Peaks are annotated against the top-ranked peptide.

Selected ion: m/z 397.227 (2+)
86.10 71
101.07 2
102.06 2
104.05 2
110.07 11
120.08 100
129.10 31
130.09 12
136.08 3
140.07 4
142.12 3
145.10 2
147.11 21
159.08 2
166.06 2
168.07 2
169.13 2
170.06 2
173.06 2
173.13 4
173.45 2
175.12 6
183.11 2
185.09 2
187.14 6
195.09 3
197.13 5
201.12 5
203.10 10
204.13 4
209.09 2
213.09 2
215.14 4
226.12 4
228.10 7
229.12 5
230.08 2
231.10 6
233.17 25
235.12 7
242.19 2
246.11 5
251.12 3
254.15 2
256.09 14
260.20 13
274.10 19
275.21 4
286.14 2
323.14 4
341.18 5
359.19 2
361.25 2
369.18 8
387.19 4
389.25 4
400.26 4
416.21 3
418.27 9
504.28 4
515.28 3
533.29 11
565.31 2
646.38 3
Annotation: y1+ (147.11), y2+ (260.20), y3+ (361.25), y4+ (418.27), y5+ (533.29), y6+ (646.38), y1-H2O+ (129.10), y1-NH3+ (130.09), y2-H2O+ (242.19), y4-H2O+ (400.26), y4-NH3++ (201.12), y5-H2O+ (515.28), a2+ (233.17), internal GT (159.08), internal DG (173.06), internal TI-CO (187.14), internal TI-H2O (197.13), internal TI (215.14), internal ID (229.12), internal DGT-H2O (256.09), internal DGT (274.10), internal IDG (286.14), internal IDGT (387.19), immonium L/I (86.10), immonium F (120.08)
Proposed peptides:
#1 FIDGTIK (confidence 0.99)
Modified residues: none | Elemental formula: C37H60N8O11 | Calculated mass: 792.4382 Da | Explained intensity: 72% | Bonds covered: 6 of 6 | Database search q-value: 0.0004 | Source protein: Putative ATP synthase F0, A subunit (HMPREF0397_1437, D5RE02) | Measured neutral mass: 792.439 Da

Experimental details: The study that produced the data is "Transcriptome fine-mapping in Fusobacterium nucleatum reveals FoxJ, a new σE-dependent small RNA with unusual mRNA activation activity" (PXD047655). Species sampled: Fusobacterium nucleatum subsp. nucleatum ATCC 23726. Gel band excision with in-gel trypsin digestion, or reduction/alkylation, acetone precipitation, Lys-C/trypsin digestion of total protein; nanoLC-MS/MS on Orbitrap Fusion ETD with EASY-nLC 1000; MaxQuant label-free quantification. Experimental condition: strain: ATCC 23726; material: cells; genome: NZ_CP028109.1. Proteins were subjected to digestion with trypsin. The mass spectrometer used was Orbitrap Fusion, with HCD as the fragmentation method.